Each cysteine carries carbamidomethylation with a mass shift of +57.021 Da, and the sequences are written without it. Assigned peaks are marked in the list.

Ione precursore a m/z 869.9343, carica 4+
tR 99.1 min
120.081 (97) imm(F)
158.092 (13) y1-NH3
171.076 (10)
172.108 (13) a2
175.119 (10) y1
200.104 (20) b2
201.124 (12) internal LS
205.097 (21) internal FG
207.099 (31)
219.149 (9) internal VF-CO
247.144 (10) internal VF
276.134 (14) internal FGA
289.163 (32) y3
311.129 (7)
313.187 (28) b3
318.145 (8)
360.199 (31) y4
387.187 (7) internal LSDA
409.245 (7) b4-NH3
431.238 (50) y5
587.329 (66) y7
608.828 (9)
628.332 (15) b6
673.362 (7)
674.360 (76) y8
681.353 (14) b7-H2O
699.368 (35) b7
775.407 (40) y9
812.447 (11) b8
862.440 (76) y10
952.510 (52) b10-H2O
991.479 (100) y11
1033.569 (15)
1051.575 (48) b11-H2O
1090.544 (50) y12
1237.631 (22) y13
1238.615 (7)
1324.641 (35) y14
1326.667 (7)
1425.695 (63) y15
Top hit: QALLSDAIGTVFGAMMGTSTVTSFVESTSGVAAGGR (firm, 99%)
PTMs: none | Elemental formula: C148H242N40O52S2 | Theoretical neutral mass: 3475.6963 Da | Precursor mass error: +3.4 ppm | Explained intensity: 91% | Backbone bonds with an ion: 18 of 35 | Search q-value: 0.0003 | Protein: MFS transporter, AGZA family, xanthine/uracil permease (HMPREF9195_00191, A0AA87NNU5) | Measured neutral mass: 3475.708 Da | Residues the ladder does not order: Q1-A2, L4-D6, G9-V21, G30-V31

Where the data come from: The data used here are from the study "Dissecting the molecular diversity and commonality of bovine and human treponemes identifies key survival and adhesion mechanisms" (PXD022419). Experimental condition: material: cell pellet. Proteolytic enzyme: trypsin. Measured on Q Exactive.